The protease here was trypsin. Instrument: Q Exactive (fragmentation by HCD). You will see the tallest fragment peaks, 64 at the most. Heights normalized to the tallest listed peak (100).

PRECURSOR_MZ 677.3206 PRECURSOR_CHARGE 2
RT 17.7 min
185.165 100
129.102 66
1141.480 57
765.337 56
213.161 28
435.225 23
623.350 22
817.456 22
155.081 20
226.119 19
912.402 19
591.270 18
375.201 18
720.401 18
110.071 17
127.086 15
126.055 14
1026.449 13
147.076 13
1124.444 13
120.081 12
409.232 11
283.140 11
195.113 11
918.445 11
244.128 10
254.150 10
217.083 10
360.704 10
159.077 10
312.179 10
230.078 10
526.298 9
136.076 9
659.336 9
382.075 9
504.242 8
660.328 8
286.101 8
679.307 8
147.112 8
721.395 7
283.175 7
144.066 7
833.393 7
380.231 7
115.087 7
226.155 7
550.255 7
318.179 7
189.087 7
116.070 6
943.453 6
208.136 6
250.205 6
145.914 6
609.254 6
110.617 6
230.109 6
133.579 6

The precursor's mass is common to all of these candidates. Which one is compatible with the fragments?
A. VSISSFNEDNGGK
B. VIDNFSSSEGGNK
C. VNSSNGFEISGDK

B; VIDNFSSSEGGNK.

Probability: 99%
Peak labels: a2 (185.165), y1-18 (129.102), y11 (1141.480), y8 (765.337), b2 (213.161), y9 (912.402), y6 (591.270), y4 (375.201), y10 (1026.449), y11-17 (1124.444), imm F (120.081), y2-17 (244.128), int. SE (217.083), int. DN (230.078), y5 (504.242), y1 (147.112), y3 (318.179), int. SE-28 (189.087)